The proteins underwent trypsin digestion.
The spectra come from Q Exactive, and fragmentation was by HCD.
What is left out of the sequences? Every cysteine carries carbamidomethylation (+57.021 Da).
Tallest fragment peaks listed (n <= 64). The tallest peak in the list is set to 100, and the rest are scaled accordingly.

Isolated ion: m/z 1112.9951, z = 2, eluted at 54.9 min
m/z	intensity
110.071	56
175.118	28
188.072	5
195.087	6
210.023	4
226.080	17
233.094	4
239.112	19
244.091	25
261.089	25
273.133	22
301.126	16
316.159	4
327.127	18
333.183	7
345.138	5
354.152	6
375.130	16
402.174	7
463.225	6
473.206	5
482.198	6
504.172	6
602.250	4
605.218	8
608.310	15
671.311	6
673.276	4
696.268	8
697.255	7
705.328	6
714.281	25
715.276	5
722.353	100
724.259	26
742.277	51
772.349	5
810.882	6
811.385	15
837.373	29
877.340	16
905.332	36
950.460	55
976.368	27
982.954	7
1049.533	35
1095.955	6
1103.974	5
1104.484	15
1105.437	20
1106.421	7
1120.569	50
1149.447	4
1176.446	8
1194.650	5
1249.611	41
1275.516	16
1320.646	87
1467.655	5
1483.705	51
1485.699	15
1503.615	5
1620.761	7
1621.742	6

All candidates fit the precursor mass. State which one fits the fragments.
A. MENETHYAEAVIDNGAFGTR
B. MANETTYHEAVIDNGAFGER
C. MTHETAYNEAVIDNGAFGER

A: MENETHYAEAVIDNGAFGTR. Series b and y, matched ions: 25 for A, 1 for B and 2 for C.

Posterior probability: 0.99
Peaks accounted for:
722.353: y7
1320.646: y13
110.071: immonium H
950.460: y9
1483.705: y14
742.277: b6
1120.569: y11
1249.611: y12
905.332: b7
1049.533: y10
837.373: y8
175.118: y1
976.368: b8
724.259: b6-H2O
261.089: b2
714.281: a6
244.091: internal-EN
273.133: internal-HY-CO
1105.437: b9
239.112: internal-TH
327.127: internal-NET-H2O
226.080: internal-EN-H2O
877.340: a7
375.130: b3
1275.516: b11
301.126: internal-HY
1104.484: precursor-NH3++
608.310: y6
605.218: b5
1176.446: b10
402.174: internal-THY
1620.761: y15
333.183: y3
982.954: y18++
504.172: b4
810.882: y15++
482.198: internal-NETH
463.225: y4-NH3
705.328: y7-NH3
1503.615: b13
1103.974: precursor-H2O++
345.138: internal-NET
233.094: a2
316.159: y3-NH3